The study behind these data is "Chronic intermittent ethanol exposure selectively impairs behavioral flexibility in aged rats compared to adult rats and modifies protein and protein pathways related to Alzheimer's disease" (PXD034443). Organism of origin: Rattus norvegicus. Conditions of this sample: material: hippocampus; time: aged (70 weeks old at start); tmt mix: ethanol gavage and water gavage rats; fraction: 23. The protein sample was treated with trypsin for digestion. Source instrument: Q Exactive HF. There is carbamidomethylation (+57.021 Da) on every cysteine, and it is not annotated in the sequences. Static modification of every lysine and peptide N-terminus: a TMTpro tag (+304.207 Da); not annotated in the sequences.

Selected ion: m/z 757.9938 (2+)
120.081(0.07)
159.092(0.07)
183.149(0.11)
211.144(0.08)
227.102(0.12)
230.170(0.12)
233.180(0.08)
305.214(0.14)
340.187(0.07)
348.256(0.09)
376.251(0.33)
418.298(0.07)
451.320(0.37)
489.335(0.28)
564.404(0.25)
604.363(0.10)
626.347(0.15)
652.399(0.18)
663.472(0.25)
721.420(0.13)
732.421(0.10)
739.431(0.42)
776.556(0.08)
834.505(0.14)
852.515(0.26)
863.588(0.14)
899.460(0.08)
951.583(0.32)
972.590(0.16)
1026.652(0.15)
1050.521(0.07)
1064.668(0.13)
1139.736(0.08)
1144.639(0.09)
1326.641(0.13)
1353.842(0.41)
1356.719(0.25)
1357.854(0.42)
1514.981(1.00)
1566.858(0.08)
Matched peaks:
y1: 451.320
y2: 564.404
y3: 663.472
y4: 776.556
y5: 863.588
y6: 1026.652
y7: 1139.736
b1: 376.251
b2: 489.335
b3: 652.399
b4: 739.431
b5: 852.515
b6: 951.583
b7: 1064.668
b4-H2O: 721.420
b5-H2O: 834.505
a1: 348.256
parent: 1514.981
intact tag: 305.214
Candidate sequences:
1) AIYSIVLK | 99%
Calculated monoisotopic mass: 1513.9729 Da | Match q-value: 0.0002 | Protein: Muscarinic acetylcholine receptor M3 (Chrm3, P08483) | Protein positions: 362-369 | Protein's organism: Rattus norvegicus | Order not shown by the fragments: none